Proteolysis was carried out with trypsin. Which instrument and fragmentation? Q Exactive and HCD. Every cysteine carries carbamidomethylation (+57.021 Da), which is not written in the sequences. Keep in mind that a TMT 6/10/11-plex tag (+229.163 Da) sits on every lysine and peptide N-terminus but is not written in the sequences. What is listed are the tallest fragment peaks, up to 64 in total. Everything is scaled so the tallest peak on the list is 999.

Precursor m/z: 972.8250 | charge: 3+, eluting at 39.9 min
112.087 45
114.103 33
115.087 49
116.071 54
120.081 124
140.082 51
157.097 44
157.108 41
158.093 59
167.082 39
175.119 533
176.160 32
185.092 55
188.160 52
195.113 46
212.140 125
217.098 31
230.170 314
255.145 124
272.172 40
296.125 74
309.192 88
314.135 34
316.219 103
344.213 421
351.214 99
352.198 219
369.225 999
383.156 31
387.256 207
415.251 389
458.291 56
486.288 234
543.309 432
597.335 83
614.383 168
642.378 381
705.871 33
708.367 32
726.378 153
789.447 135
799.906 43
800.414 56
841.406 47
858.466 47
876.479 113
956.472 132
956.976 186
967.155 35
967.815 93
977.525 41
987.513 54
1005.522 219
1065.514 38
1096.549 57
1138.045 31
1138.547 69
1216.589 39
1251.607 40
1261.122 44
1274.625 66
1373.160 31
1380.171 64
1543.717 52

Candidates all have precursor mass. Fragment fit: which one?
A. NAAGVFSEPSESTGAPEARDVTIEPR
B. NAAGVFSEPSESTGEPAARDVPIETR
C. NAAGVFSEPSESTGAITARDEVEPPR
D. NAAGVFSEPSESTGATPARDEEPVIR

Option C.

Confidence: 99%
Explained peaks:
112.087 → Imm-R-17
120.081 → Imm-F
157.097 → internal-GV
157.108 → y1-18
158.093 → y1-17
167.082 → internal-PS-18
175.119 → y1
185.092 → internal-PS
195.113 → internal-PP
230.170 → whole tag
255.145 → y2-17
272.172 → y2
296.125 → internal-SEP-18
314.135 → internal-SEP
316.219 → a1
344.213 → b1
351.214 → y3-18
352.198 → y3-17
369.225 → y3
387.256 → a2
415.251 → b2
458.291 → a3
486.288 → b3
543.309 → b4
597.335 → y5
614.383 → a5
642.378 → b5
705.871 → y13^2
708.367 → y6-18
726.378 → y6
789.447 → b6
799.906 → y15^2
800.414 → y15^2+i
841.406 → y7
858.466 → b7-18
876.479 → b7
956.472 → y18^2
956.976 → y18^2+i
967.155 → precursor-17^3
977.525 → a8
987.513 → b8-18
1005.522 → b8
1138.045 → y21^2
1138.547 → y21^2+i
1251.607 → y24^2
1274.625 → b23^2